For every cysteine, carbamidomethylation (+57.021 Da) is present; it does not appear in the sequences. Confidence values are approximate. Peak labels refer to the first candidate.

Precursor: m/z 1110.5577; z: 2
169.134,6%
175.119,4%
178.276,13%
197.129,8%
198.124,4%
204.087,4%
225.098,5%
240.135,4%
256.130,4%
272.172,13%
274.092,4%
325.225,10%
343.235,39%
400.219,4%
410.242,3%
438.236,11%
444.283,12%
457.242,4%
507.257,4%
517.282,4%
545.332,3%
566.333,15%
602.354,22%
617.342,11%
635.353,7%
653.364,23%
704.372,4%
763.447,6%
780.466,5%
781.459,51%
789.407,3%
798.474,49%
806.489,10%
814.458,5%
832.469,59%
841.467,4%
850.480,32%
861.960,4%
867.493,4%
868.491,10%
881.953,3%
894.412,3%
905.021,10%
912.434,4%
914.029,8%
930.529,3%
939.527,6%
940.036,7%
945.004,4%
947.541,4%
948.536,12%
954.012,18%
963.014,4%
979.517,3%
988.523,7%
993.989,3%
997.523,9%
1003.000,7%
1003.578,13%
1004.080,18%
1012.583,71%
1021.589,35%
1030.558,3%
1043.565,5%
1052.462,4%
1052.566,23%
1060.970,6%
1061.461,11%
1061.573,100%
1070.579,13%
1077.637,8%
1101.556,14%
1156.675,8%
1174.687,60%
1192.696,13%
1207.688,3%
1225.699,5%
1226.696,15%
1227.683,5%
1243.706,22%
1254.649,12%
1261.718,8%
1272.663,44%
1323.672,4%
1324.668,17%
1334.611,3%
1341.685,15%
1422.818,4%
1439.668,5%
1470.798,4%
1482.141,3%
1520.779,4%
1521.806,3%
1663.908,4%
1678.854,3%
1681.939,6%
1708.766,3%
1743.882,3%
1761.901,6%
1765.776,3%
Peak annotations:
343.235  y3+ +PVK
444.283  y4+ +T
545.332  y5+ +T
602.354  y6+ +G
798.474  y8+ +PV
1272.663  y12+
1439.668  y13+ +S[+79.9663]
1003.000  y19++
400.219  b4+
457.242  b5+ +G
653.364  b7+ +PV
781.459  b8+ +K
325.225  y3-H2O+
780.466  y8-H2O+
867.493  y9-H3PO4+
1077.637  y11-H3PO4+
1174.687  y12-H3PO4+
1254.649  y12-H2O+
1341.685  y13-H3PO4+
861.960  y17-H3PO4++
954.012  y19-H3PO4++
993.989  y19-H2O++
997.523  y20-H3PO4++
198.124  b2-H2O+
635.353  b7-H2O+
763.447  b8-H2O+
850.480  b9-H3PO4+
947.541  b10-H3PO4+
1324.668  b13-H3PO4+
1520.779  b15-H3PO4+
789.407  b16-H3PO4++
1678.854  b17-H3PO4+
988.523  b20-H3PO4++
1061.573  p-H3PO4++
1101.556  p-H2O++
169.134  int PV-CO
197.129  int PV
438.236  int PSGPV
566.333  int PSGPVK
1521.806  b15-H3PO4+ 13C
Match: KSPSGPVKS[+79.9663]PPLS[+79.9663]PVGTTPVK [99%]
Calculated mass: 2219.1004 Da
Precursor error: +0.2 ppm
Matched intensity: 54%
Cleavages seen: 11 of 20
Measured neutral mass: 2219.101 Da
Residues whose order the peaks leave open: K1-S2, P3-S4, P6-V7, P10-S13, P14-V15, P19-K21

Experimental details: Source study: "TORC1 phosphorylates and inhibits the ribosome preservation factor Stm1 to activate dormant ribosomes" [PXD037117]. The study's record names Saccharomyces cerevisiae and Homo sapiens. Recorded for this sample: extract: phosphopeptides (Fe(III)-IMAC enrichment). The experiment used Orbitrap Fusion Lumos as its mass spectrometer.